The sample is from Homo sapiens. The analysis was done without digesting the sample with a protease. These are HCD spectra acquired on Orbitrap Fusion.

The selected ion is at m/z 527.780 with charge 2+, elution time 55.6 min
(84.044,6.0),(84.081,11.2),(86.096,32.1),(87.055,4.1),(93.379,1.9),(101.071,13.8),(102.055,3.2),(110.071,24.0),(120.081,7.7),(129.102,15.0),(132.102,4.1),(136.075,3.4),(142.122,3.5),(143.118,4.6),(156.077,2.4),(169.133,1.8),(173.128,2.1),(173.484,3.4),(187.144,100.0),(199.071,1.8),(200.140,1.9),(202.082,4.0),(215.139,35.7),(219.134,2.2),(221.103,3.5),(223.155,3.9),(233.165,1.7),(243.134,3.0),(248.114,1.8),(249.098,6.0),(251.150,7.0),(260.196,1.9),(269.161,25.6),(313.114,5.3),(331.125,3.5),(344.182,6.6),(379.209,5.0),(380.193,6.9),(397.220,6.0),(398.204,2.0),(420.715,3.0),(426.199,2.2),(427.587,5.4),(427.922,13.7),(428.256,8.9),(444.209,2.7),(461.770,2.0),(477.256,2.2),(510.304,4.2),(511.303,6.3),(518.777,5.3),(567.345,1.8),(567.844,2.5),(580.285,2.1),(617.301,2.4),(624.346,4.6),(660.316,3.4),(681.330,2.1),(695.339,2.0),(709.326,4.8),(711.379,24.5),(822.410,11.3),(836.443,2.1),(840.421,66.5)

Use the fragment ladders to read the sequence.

Charge 2+ and m/z 527.780 put the neutral mass of the precursor at 1053.545 Da.

y series read C-terminus first; origin at water plus a proton (19.018):
y1 132.102: +113.084 = L/I
y2 269.161: +137.059 = H
y3 397.220: +128.059 = Q
y4 510.304: +113.084 = L/I
y5 624.346: +114.042 = N
y6 711.379: +87.033 = S
y7 840.421: +129.042 = E
Last y ion to MH+: 214.13 = a gap that fits L/I + T (order open)

Here is the b series, read from the N-terminus and starting from a proton (1.007):
b2 215.139: +214.132 = a gap that fits L/I + T (order open)
b3 344.182: +129.043 = E

Partial sequence: [gap 214.132]ESNLQHL. Each L may be isoleucine.

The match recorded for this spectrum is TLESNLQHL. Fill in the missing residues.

214.132 Da is TL, whose residues add up to 214.132.
Total: 1053.545 Da calculated, 1053.545 Da from the precursor.

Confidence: 99%
Assigned peaks: 84.044 E-H2O immonium; 86.096 L/I immonium; 87.055 N immonium; 101.071 Q immonium; 102.055 E immonium; 110.071 H immonium; 132.102 y_1; 187.144 a_2; 202.082 SN internal; 215.139 b_2; 243.134 LE internal; 251.150 y_2-H2O; 269.161 y_2; 313.114 ESN-H2O internal; 331.125 ESN internal; 344.182 b_3; 379.209 y_3-H2O; 380.193 y_3-NH3; 397.220 y_3; 420.715 y_7++; 444.209 LESN internal; 477.256 y_8++; 510.304 y_4; 518.777 p-H2O++; 624.346 y_5; 711.379 y_6; 822.410 y_7-H2O; 840.421 y_7